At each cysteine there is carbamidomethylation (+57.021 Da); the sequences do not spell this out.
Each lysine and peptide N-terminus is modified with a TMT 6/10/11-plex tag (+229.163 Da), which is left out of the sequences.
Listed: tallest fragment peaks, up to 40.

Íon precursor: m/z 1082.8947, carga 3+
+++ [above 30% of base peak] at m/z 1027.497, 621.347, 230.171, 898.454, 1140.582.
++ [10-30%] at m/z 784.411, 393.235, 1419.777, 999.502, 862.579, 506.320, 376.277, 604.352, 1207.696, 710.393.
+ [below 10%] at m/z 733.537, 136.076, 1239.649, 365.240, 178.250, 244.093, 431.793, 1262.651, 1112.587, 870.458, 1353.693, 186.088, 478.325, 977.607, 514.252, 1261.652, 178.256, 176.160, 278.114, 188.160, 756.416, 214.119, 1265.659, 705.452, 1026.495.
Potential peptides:
#1 YIDYNEIVNAGSTGTPDTEDEKK, 0.99
Modified residues: only the fixed ones
Chemical formula: C133[13C]12H227N30[15N]3O50
Calculated mass: 3245.6548 Da
Precursor error: +2.3 ppm
Bonds covered: 15 of 22
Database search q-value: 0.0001
Species: Desulfitobacterium hafniense
Interpreted peaks:
  136.076 imm(Y)
  186.088 int. NA
  214.119 int. VN
  230.171 intact tag
  244.093 int. NE
  278.114 int. YN
  365.240 a1
  376.277 y1
  393.235 b1
  431.793 y3²⁺
  478.325 a2
  506.320 b2
  604.352 y6²⁺
  621.347 b3
  710.393 y8²⁺
  733.537 y2
  756.416 a4
  784.411 b4
  862.579 y3
  870.458 a5
  898.454 b5
  977.607 y4
  999.502 a6
  1027.497 b6
  1112.587 a7
  1140.582 b7
  1207.696 y6
  1239.649 b8
  1353.693 b9
  1419.777 y8

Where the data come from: Organism(s): Desulfitobacterium hafniense DCB-2. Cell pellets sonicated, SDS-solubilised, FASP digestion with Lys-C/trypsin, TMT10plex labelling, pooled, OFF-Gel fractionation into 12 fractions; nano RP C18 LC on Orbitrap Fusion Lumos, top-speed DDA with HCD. Experimental condition: strain: DCB-2; material: cells; extract: OFF-Gel peptide fraction; fraction: 01. Cleaved with trypsin. The fragmentation method was HCD, and the measurements were made on Orbitrap Fusion Lumos.